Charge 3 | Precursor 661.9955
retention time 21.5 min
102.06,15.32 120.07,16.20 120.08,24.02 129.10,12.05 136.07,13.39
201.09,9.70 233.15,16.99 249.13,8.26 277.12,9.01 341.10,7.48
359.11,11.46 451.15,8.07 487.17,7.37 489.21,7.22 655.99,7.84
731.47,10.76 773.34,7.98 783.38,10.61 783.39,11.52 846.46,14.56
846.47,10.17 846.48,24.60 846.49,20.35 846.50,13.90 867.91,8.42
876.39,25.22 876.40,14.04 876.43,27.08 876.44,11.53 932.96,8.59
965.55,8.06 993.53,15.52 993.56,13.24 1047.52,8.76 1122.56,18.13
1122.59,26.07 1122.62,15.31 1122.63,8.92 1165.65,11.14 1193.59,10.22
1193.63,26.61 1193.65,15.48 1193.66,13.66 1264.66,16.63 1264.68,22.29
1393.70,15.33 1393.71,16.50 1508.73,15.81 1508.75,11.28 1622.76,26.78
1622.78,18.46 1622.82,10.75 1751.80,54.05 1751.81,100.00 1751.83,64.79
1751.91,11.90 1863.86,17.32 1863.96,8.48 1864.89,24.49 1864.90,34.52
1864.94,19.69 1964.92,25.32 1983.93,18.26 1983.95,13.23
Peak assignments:
mz,ion
120.07,y1
233.15,y2
846.48,b7
993.56,b8
1122.59,b9
1193.63,b10
1264.66,b11
1393.71,b12
1508.73,b13
1622.78,b14
1751.83,b15
876.43,b15++
1864.90,b16
932.96,b16++
773.34,y7-H2O
867.91,b15-NH3++
655.99,prec-H2O+++
1983.95,prec
120.08,F immonium
136.07,Y immonium
Possible identities:
1. KVRAIYDFEAAEDNELT (prob. 99%)
Mass error: +3.1 ppm
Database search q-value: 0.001
Protein match: Signal transducing adapter molecule 1 (STAM, Q92783)
Protein positions: 214-230
Organism: Homo sapiens
Residues whose order the peaks leave open: K1-D7

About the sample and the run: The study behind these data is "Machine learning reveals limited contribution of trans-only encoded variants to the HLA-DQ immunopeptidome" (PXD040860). Species of origin: Homo sapiens. Experimental condition: run type: fraction series; strain: IHW09084; material: HLA-homozygous B lymphoblastoid cells; medium: RPMI with 15% fetal bovine serum and sodium pyruvate; extract: HLA-DQ-bound peptides (SPVL3 antibody affinity eluate); fraction: RP-HPLC fraction 22. These peptides were analyzed without prior protease digestion. Instrument | TripleTOF 5600.